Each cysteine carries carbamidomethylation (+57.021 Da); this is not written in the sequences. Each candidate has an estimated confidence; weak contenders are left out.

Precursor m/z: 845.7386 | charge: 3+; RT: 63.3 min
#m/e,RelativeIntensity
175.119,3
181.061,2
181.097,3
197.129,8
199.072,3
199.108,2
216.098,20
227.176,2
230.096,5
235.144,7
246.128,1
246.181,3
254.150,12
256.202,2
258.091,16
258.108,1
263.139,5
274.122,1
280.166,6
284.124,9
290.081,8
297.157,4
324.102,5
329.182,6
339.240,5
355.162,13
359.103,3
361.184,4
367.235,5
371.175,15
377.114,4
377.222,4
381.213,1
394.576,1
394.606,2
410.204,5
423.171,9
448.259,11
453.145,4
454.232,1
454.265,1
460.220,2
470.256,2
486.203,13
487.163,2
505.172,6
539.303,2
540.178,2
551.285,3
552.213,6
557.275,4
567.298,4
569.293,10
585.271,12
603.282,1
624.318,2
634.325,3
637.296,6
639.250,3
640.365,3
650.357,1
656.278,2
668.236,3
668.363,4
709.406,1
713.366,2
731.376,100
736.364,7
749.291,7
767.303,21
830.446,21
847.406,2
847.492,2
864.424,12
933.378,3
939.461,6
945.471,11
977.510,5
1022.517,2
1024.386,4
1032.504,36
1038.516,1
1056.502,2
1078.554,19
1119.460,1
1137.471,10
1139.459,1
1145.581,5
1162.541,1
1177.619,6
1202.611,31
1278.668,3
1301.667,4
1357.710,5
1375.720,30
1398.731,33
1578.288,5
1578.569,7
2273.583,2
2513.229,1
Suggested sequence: VYCESQPCLPVGLSDVPGEAMVK
Match probability: 99%
Error: +3.3 ppm | Explained intensity: 71% | Bonds covered: 18 of 22 | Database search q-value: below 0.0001 | Source protein: Casein kinase II subunit beta (G4VM90) | Organism: Schistosoma mansoni | Observed mass: 2534.194 Da | Residues the ladder does not order: V1-Y2, P7-C8, G18-E19, V22-K23
Fragment matches: 197.13 -> PV internal, 216.10 -> SQ internal, 230.10 -> PC-CO internal, 235.14 -> a2, 246.13 -> CL-CO internal, 246.18 -> y2, 254.15 -> PVG internal, 258.09 -> PC internal, 258.11 -> GEA internal, 263.14 -> b2, 274.12 -> CL internal, 284.12 -> PGE internal, 290.08 -> CE internal, 324.10 -> YC internal, 355.16 -> PGEA internal, 359.10 -> CES-H2O internal, 367.24 -> LPVG internal, 371.18 -> PCL internal, 377.11 -> CES internal, 377.22 -> y3, 423.17 -> b3, 448.26 -> y4, 453.15 -> YCE internal, 454.27 -> PVGLS internal, 486.20 -> PGEAM internal, 505.17 -> CESQ internal, 540.18 -> YCES internal, 552.21 -> b4, 567.30 -> PCLPV internal, 569.29 -> PVGLSD internal, 585.27 -> PGEAMV internal, 624.32 -> PCLPVG internal, 634.33 -> y6, 639.25 -> b5, 713.37 -> y7-H2O, 731.38 -> y7, 749.29 -> b6-H2O, 767.30 -> b6, 830.45 -> y8, 945.47 -> y9, 1024.39 -> b8, 1032.50 -> y10, 1119.46 -> b9-H2O, 1137.47 -> b9, 1145.58 -> y11, 1202.61 -> y12, 1301.67 -> y13, 1398.73 -> y14

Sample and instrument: In terms of species, the sample is from Schistosoma mansoni. The protein sample was treated with trypsin for digestion.